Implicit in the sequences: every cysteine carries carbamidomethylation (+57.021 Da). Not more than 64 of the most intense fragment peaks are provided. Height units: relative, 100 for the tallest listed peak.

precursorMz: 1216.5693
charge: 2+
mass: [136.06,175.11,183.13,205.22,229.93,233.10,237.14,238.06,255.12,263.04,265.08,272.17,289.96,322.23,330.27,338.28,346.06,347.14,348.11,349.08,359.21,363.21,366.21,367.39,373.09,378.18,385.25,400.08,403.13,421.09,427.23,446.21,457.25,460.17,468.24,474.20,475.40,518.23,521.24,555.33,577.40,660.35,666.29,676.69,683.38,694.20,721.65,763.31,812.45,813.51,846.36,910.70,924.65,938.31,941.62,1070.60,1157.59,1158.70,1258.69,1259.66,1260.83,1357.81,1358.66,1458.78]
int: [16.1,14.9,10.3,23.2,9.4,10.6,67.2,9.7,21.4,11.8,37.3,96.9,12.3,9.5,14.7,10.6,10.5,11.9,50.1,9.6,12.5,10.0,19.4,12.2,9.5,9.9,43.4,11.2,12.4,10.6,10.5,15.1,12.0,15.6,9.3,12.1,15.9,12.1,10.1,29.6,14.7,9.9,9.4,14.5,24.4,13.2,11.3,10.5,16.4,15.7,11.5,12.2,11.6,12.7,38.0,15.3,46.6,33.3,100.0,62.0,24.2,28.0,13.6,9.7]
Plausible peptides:
1. TYTMGTGFDTVTSEEEQGIIPR (0.99)
Mods: none; Theoretical neutral mass: 2431.1213 Da; Error: +1.1 ppm; Bonds covered: 14 of 21; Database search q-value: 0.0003; Protein: Kinesin-like protein KIF21B (Kif21b, F1M5N7); Organism: Rattus norvegicus; Order not fixed by the main ion series: T1-Y2, M4-D9, G18-I19
Identified fragments:
175.11: y1
272.17: y2
385.25: y3
555.33: y5
683.38: y6
812.45: y7
941.62: y8
1070.60: y9
1157.59: y10
1258.69: y11
1357.81: y12
1458.78: y13
265.08: b2
366.21: b3
255.12: y2-NH3
666.29: y6-NH3
348.11: b3-H2O
694.20: b7-H2O
237.14: a2
338.28: a3
136.06: imm. Y
1158.70: y10 isotope
1259.66: y11 isotope
1358.66: y12 isotope

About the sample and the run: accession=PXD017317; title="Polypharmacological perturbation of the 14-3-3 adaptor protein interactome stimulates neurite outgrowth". Organism: Rattus norvegicus. Sample conditions: material: cortical neuron lysate; time: 7 days in vitro; extract: GST-14-3-3 epsilon pull-down. Proteolysis was carried out with trypsin. Acquisition was done on Orbitrap Fusion. Fragment masses are of low resolution, good to about 0.5 m/z.